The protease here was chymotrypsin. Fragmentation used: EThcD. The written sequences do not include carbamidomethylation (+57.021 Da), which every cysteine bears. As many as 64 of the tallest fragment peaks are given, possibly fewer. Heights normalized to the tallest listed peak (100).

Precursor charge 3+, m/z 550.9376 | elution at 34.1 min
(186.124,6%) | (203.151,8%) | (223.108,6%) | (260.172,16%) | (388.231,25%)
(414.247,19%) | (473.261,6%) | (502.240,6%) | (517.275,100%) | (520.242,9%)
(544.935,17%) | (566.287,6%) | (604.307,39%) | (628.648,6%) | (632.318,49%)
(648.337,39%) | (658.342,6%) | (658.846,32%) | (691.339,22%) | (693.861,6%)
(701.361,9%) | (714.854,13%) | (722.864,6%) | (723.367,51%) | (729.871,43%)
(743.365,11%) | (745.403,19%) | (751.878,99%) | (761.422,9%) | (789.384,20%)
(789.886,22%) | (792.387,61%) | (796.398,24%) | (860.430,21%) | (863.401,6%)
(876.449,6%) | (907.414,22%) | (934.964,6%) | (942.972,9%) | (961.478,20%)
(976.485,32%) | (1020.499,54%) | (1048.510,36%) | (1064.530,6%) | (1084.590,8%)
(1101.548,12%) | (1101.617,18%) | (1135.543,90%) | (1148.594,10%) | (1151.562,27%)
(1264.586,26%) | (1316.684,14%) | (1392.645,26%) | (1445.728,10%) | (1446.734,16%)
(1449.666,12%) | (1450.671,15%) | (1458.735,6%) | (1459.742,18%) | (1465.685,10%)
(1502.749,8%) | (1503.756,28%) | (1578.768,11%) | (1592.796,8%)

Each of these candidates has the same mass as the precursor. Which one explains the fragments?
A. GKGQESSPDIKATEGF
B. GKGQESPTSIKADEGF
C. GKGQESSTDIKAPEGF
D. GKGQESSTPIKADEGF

Option C. Compare the matched b, y, c and z ions: 26 for A, 25 for B, 39 for C and 29 for D.

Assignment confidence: 0.99
Assigned peaks:
  517.275 c5
  751.878 c15++
  1135.543 z11
  792.387 c8
  1020.499 c10
  723.367 c14++
  632.318 z6
  604.307 c6
  648.337 y6
  1048.510 z10
  658.846 c13++
  1151.562 y11
  1392.645 z13
  1264.586 z12
  388.231 c4
  691.339 c7
  789.886 z15++ 13C
  907.414 c9
  860.430 z8
  789.384 z15++
  961.478 z9
  745.403 z7
  544.935 precursor-H2O+++
  260.172 c3
  1446.734 c14 13C
  1450.671 z14+H
  1316.684 c13
  714.854 b14++
  1449.666 z14
  743.365 b15++
  1578.768 z15+H
  1445.728 c14
  1148.594 c11
  1465.685 y14
  761.422 y7
  520.242 y5
  1502.749 c15
  203.151 c2
  876.449 y8
  1064.530 y10
  566.287 b11++
  186.124 b2
  502.240 b10++
  223.108 y2